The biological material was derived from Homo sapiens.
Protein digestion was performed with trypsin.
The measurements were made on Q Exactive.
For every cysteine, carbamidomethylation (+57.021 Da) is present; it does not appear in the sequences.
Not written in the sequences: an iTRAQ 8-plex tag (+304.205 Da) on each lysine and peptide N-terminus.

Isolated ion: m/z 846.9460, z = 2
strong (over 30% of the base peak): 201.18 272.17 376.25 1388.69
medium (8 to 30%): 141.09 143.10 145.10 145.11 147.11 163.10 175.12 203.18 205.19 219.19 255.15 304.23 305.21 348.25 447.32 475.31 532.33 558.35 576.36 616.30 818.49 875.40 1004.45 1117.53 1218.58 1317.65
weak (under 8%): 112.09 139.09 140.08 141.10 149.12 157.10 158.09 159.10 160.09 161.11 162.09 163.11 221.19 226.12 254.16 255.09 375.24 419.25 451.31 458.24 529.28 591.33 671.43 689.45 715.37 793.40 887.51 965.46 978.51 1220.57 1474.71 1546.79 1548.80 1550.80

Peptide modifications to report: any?
None to report.

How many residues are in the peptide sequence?
Length: 13 residues.

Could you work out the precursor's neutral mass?
1691.877 Da, the result of (m/z minus 1.00728) times 2.

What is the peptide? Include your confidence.
AVTLECVSAGEPR (99%)

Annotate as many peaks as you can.
- 112.09: immonium R-NH3
- 158.09: y1-NH3
- 175.12: y1
- 254.16: y2-H2O
- 255.15: y2-NH3
- 272.17: y2
- 348.25: a1
- 376.25: b1
- 447.32: a2
- 458.24: y4
- 475.31: b2
- 529.28: y5
- 558.35: b3-H2O
- 576.36: b3
- 616.30: y6
- 671.43: b4-H2O
- 689.45: b4
- 715.37: y7
- 818.49: b5
- 875.40: y8
- 978.51: b6
- 1004.45: y9
- 1117.53: y10
- 1218.58: y11
- 1317.65: y12